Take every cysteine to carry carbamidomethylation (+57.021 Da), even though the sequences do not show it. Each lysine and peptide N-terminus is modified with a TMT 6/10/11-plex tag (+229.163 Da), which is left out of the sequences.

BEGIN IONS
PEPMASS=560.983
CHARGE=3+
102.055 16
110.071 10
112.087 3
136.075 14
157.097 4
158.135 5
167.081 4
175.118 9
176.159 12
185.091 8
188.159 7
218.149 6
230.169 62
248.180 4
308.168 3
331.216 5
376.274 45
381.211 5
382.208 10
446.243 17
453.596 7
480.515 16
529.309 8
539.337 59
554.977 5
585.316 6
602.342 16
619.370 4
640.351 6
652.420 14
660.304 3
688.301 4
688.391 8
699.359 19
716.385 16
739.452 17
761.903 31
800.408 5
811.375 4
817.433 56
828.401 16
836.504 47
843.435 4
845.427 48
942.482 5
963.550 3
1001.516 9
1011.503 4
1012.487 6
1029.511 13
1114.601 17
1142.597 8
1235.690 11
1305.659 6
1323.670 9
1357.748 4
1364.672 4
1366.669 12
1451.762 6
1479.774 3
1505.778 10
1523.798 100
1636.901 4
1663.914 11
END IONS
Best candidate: TDRNEPSIYK
Confidence: near certain
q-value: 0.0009
From protein: START domain-containing protein (NEMVEDRAFT_v1g240754, A7RUB3)
Location: 70-79
Species: Nematostella vectensis
Order not fixed by the main ion series: none
Peak labels:
* 102.06 = imm E
* 112.09 = imm R-NH3
* 136.08 = imm Y
* 157.10 = int(PS-CO)
* 167.08 = int(PS-H2O)
* 185.09 = int(PS)
* 230.17 = intact tag
* 331.22 = b(1)
* 376.27 = y(1)
* 446.24 = b(2)
* 539.34 = y(2)
* 554.98 = parent-H2O+++
* 585.32 = b(3)-NH3
* 602.34 = b(3)
* 652.42 = y(3)
* 688.39 = a(4)
* 699.36 = b(4)-NH3
* 716.39 = b(4)
* 739.45 = y(4)
* 817.43 = a(5)
* 828.40 = b(5)-NH3
* 836.50 = y(5)
* 845.43 = b(5)
* 942.48 = b(6)
* 1001.52 = a(7)
* 1011.50 = b(7)-H2O
* 1012.49 = b(7)-NH3
* 1029.51 = b(7)
* 1114.60 = a(8)
* 1142.60 = b(8)
* 1235.69 = y(8)
* 1305.66 = b(9)

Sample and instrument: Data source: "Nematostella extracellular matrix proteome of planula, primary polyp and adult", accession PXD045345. The material is from Nematostella vectensis. Sample conditions: material: decellularized mesoglea (extracellular matrix). Proteolytic enzyme: trypsin. Spectrometer: Q Exactive.